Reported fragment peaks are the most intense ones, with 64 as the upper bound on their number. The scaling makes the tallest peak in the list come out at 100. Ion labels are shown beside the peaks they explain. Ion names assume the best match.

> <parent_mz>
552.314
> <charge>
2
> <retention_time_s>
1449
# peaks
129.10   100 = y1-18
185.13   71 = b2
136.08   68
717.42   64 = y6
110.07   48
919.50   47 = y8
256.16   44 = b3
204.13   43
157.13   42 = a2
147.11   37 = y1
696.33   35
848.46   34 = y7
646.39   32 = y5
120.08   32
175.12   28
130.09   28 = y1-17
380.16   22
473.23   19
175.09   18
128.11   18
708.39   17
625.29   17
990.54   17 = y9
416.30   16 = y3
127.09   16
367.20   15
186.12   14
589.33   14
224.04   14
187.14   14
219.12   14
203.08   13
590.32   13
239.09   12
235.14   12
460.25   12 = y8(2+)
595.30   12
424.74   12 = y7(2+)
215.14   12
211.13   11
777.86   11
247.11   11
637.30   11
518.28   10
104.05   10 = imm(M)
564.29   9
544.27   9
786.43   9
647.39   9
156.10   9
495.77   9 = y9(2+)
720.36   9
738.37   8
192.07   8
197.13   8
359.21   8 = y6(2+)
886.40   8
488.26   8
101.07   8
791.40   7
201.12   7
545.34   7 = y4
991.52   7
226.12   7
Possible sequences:
1. LAAMATELRK | firm, 99%
Modifications: none | Formula: C47H86N14O14S | Monoisotopic mass: 1102.6169 Da | Explained intensity: 45% | Bonds covered: 8 of 9 | Precursor neutral mass: 1102.613 Da

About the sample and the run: For digestion, trypsin was used. Mass spectrometer: Q Exactive HF.